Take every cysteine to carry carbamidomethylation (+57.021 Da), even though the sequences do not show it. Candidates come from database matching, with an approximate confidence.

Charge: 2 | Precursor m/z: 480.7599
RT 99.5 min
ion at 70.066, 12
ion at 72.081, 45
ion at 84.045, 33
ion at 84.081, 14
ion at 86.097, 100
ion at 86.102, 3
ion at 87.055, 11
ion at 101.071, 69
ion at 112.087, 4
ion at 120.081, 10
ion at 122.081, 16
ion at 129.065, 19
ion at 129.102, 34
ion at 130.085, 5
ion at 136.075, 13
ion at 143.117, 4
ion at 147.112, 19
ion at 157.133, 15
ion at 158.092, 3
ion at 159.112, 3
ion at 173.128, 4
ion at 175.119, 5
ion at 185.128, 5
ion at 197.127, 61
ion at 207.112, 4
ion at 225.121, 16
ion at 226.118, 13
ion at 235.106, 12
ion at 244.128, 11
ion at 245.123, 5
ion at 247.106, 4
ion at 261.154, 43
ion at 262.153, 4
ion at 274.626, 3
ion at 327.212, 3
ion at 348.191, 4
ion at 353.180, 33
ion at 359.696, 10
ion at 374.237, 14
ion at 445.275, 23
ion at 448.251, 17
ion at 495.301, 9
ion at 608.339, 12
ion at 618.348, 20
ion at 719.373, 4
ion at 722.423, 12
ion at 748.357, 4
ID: (-17.03)-QIQYALNK, 0.99
Formula: C44H69N11O13
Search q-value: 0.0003
Observed mass: 959.505 Da
Order taken from the database: Q1-I2
Labelled peaks:
y1 +K 147.11
y2 +N 261.15
y3 +L 374.24
y4 +A 445.28
y5 +Y 608.34
b2 +(-17.03)-QI 225.12
b3 +Q 353.18
y1-18 129.10
y1-17 130.09
y2-17 244.13
y6-17 719.37
b2-18 207.11
a1 84.05
a2 197.13
int. AL-28 157.13
int. AL 185.13
int. YA 235.11
int. YAL 348.19
imm(K-17) 84.08
imm(L/I) 86.10
imm(N) 87.06
imm(Q) 101.07
imm(Y) 136.08

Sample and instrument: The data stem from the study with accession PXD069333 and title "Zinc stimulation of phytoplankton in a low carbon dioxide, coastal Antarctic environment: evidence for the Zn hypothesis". Sample details: organism: marine phytoplankton community (marine metagenome); material: seawater particulate biomass on GFF filter; setting: coastal Antarctic surface ocean, shipboard incubation. Proteolysis was carried out with trypsin. Acquired on Orbitrap Fusion.